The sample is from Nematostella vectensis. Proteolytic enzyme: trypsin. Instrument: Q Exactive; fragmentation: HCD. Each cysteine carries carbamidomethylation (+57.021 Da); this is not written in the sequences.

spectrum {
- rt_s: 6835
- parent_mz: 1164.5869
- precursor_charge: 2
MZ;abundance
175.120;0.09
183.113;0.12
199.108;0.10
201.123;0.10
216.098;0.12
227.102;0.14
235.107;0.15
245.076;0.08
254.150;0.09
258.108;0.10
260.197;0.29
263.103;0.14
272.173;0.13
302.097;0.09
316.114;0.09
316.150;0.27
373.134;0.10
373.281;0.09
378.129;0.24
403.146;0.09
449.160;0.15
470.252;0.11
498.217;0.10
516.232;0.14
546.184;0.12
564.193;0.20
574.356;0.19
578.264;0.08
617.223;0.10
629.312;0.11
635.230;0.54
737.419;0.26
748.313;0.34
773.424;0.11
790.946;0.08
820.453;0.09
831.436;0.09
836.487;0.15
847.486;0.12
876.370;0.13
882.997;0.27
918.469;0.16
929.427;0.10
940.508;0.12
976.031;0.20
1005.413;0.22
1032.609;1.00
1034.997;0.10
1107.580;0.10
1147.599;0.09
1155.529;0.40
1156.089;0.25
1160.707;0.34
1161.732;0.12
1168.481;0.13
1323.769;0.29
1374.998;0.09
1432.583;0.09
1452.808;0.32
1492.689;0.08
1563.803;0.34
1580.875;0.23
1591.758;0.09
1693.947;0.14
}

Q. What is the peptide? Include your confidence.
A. DFDADALQEYKPVVYSNILK (99%)

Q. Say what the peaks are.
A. a2 at 235.107, QE internal at 258.108, y2 at 260.197, b2 at 263.103, DAD internal at 302.097, DADA internal at 373.134, y3 at 373.281, b3 at 378.129, b5-H2O at 546.184, b5 at 564.193, y5 at 574.356, b6-H2O at 617.223, b6 at 635.230, y6 at 737.419, b7 at 748.313, y13²⁺ at 790.946, y7 at 836.487, y14²⁺ at 847.486, b8 at 876.370, y15²⁺ at 882.997, y16²⁺ at 940.508, y17²⁺ at 976.031, b9 at 1005.413, y9 at 1032.609, b18²⁺ at 1034.997, prec-NH3²⁺ at 1156.089, y10 at 1160.707, b10 at 1168.481, y11 at 1323.769, y12 at 1452.808, b13 at 1492.689, y13 at 1580.875, b14 at 1591.758, y14 at 1693.947

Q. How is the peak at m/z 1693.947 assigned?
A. mz=1693.947; ion=y14; description=the last 14 residues (LQEYKPVVYSNILK), charge 1+